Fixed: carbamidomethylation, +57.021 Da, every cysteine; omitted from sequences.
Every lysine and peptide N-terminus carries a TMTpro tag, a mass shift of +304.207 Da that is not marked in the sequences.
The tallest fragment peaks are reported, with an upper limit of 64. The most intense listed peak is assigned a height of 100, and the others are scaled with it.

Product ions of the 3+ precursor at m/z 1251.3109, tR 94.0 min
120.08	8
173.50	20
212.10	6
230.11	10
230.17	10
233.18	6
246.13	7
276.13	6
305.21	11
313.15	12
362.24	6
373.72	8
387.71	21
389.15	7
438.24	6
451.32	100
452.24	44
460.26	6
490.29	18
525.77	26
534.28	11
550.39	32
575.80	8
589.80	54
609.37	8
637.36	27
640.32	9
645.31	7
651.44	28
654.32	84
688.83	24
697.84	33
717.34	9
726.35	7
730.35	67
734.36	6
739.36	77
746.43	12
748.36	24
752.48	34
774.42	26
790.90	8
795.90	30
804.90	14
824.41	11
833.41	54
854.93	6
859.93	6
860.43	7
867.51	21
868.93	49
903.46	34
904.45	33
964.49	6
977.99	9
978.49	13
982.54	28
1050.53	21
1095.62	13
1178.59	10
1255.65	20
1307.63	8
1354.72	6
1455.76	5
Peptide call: GQFHEFQESTIGAAFLTQTVCLDDTTVK - 99%
PTMs: only the fixed ones
Matched intensity: 84%
Bonds covered: 25 of 27
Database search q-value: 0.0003
Order not shown by the fragments: L16-Q18
Assignments:
* 120.08 = imm(F)
* 212.10 = internal-TQ-H2O
* 230.11 = internal-TQ
* 276.13 = internal-QF
* 305.21 = cleaved tag
* 362.24 = b1
* 387.71 = b4++
* 389.15 = internal-CLD
* 451.32 = y1
* 452.24 = b5++
* 490.29 = b2
* 525.77 = b6++
* 550.39 = y2
* 589.80 = b7++
* 609.37 = a3
* 637.36 = b3
* 645.31 = b8-H2O++
* 651.44 = y3
* 654.32 = b8++
* 688.83 = b9-H2O++
* 697.84 = b9++
* 739.36 = b10-H2O++
* 746.43 = a4
* 748.36 = b10++
* 752.48 = y4
* 774.42 = b4
* 795.90 = b11-H2O++
* 804.90 = b11++
* 824.41 = b12-H2O++
* 833.41 = b12++
* 859.93 = b13-H2O++
* 860.43 = b13-H2O++ 13C
* 867.51 = y5
* 868.93 = b13++
* 903.46 = b5
* 904.45 = b14++
* 977.99 = b15++
* 978.49 = b15++ 13C
* 982.54 = y6
* 1050.53 = b6
* 1095.62 = y7
* 1178.59 = b7
* 1255.65 = y8
* 1307.63 = b8
* 1354.72 = y9
* 1455.76 = y10

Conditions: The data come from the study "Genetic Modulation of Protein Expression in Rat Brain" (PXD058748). Species sampled: Rattus norvegicus. The sample: material: whole brain. enzyme=trypsin. Fragmentation: HCD; instrument: Orbitrap Fusion.